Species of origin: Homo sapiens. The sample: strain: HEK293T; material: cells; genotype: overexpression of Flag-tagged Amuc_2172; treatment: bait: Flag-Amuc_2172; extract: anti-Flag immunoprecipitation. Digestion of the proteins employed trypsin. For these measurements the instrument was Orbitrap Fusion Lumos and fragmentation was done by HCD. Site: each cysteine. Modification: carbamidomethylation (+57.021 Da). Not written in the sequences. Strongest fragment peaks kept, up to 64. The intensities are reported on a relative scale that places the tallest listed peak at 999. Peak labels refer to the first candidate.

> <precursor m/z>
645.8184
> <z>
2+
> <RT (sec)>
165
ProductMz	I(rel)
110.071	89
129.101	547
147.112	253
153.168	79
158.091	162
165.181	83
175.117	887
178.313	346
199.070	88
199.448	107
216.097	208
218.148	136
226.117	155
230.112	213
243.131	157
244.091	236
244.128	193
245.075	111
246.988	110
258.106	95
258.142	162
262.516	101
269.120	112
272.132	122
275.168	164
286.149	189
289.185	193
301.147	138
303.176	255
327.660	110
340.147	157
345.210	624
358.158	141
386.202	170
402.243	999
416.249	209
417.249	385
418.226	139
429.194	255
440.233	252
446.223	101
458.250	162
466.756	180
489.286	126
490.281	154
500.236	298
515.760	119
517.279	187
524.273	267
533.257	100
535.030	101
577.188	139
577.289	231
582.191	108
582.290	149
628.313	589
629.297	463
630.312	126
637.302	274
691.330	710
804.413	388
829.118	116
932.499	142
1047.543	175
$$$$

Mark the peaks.
m/z 175.117: y(1) +R
m/z 303.176: y(2) +Q
m/z 440.233: y(3) +H
m/z 577.289: y(4) +H
m/z 691.330: y(5) +N
m/z 804.413: y(6) +L
m/z 932.499: y(7) +K
m/z 466.756: y(7)²⁺
m/z 1047.543: y(8) +D
m/z 524.273: y(8)²⁺
m/z 244.091: b(2) +NE
m/z 158.091: y(1)-NH3
m/z 286.149: y(2)-NH3
m/z 458.250: y(7)-NH3²⁺
m/z 515.760: y(8)-NH3²⁺
m/z 582.290: b(5)-H2O
m/z 216.097: a(2)
m/z 637.302: precursor-NH3²⁺
m/z 110.071: Imm-H

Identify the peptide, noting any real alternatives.
#1 NEDKLNHHQR (99%)

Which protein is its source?
DNA polymerase beta (POLB, P06746), residues 128 to 137.

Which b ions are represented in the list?
b2.

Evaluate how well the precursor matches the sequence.
m/z (calc) = 645.8185; error = -0.2 ppm.

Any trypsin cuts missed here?
1 missed, following K4.